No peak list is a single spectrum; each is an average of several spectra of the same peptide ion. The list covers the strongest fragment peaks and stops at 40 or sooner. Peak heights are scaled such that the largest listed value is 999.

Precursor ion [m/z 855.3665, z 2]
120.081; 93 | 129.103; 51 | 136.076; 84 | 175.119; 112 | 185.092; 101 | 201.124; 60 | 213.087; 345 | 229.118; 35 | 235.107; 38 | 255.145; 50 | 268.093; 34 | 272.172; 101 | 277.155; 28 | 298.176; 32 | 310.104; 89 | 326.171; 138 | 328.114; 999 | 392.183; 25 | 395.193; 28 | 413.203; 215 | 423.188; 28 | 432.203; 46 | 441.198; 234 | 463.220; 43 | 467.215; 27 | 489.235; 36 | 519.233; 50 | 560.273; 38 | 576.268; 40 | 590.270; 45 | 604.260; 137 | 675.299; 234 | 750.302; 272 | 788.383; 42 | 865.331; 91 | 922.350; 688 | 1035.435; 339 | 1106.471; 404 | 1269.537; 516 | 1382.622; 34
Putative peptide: DPDIYAIGDC[+57.0215]ASC[+57.0215]PR
Confidence: 99%
PTMs: carbamidomethylation on C10 and carbamidomethylation on C13 | Formula: C70H108N20O26S2 | Share of listed intensity explained: 96% | Protein: Type II NADH:quinone oxidoreductase (ndh, P00393) | Species: Escherichia coli | Residues whose order the peaks leave open: D1-P2
Assignments:
- 136.076: imm. Y
- 175.119: y1+
- 185.092: a2+
- 201.124: int(DI-CO)
- 213.087: b2+
- 229.118: int(DI)
- 235.107: int(YA)
- 255.145: y2-NH3+
- 272.172: y2+
- 277.155: int(IY)
- 310.104: b3-H2O+
- 326.171: int(PDI)
- 328.114: b3+
- 392.183: int(DIY)
- 413.203: a4+
- 423.188: b4-H2O+
- 432.203: y3+
- 441.198: b4+
- 463.220: int(DIYA)
- 489.235: int(PDIY)
- 519.233: y4+
- 560.273: int(PDIYA)
- 576.268: a5+
- 590.270: y5+
- 604.260: b5+
- 675.299: b6+
- 750.302: y6+
- 788.383: b7+
- 865.331: y7+
- 922.350: y8+
- 1035.435: y9+
- 1106.471: y10+
- 1269.537: y11+
- 1382.622: y12+

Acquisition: Derived from Escherichia coli. Fragmentation was carried out by HCD.